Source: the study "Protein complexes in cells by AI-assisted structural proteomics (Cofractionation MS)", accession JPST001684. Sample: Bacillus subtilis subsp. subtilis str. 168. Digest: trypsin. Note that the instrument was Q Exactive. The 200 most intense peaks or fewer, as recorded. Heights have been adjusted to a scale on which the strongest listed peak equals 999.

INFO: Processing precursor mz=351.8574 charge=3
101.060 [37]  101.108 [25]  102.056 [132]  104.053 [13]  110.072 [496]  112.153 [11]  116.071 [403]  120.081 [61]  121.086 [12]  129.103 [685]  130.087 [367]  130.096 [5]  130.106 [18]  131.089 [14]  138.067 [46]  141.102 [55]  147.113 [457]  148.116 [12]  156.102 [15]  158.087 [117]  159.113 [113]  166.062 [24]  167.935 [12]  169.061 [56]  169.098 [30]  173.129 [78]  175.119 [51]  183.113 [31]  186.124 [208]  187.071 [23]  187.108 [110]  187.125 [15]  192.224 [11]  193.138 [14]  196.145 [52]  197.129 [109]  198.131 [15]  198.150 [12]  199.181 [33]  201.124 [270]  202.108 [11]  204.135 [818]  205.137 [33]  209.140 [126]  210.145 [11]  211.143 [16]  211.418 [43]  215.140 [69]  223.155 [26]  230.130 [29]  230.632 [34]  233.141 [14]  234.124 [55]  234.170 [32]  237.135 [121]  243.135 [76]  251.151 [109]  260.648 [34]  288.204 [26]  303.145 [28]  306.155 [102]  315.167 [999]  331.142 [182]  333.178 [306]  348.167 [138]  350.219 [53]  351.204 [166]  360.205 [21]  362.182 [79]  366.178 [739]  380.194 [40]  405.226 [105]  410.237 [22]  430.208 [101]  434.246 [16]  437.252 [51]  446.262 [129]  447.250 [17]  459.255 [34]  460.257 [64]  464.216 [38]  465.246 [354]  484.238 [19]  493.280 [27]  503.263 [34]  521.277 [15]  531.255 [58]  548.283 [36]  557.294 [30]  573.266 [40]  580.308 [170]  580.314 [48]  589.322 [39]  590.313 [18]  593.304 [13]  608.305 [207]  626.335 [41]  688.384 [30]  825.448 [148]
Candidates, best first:
1. DLHVE[Methyl]IEGK, probability 90%
Molecular formula: C46H76N12O16
Monoisotopic mass: 1052.5502 Da
Share of listed intensity explained: 74%
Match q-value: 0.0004
Protein match: Vegetative protein 296 (sufC, P80866)
Position in protein: 10-18
Fragment ions:
147.113 → y1 +K
204.135 → y2 +G
333.178 → y3 +E
446.262 → y4 +I
589.322 → y5 +E[Methyl]
688.384 → y6 +V
825.448 → y7 +H
366.178 → b3 +DLH
465.246 → b4 +V
608.305 → b5 +E[Methyl]
129.103 → y1-H2O
130.087 → y1-NH3
186.124 → y2-H2O
187.108 → y2-NH3
315.167 → y3-H2O
158.087 → y3-H2O 2+
348.167 → b3-H2O
201.124 → a2
437.252 → a4
580.308 → a5
169.061 → internal-EG-H2O
187.071 → internal-EG
209.140 → internal-HV-CO
215.140 → internal-VE[Methyl]-CO
223.155 → internal-LH-CO
237.135 → internal-HV
243.135 → internal-VE[Methyl]
251.151 → internal-LH
350.219 → internal-LHV
362.182 → internal-HVE[Methyl]-H2O
380.194 → internal-HVE[Methyl]
493.280 → internal-LHVE[Methyl]
101.108 → immonium K
102.056 → immonium E
110.072 → immonium H
130.106 → y1-H2O isotope
131.089 → y1-NH3 isotope
148.116 → y1 isotope
205.137 → y2 isotope
210.145 → internal-HV-CO isotope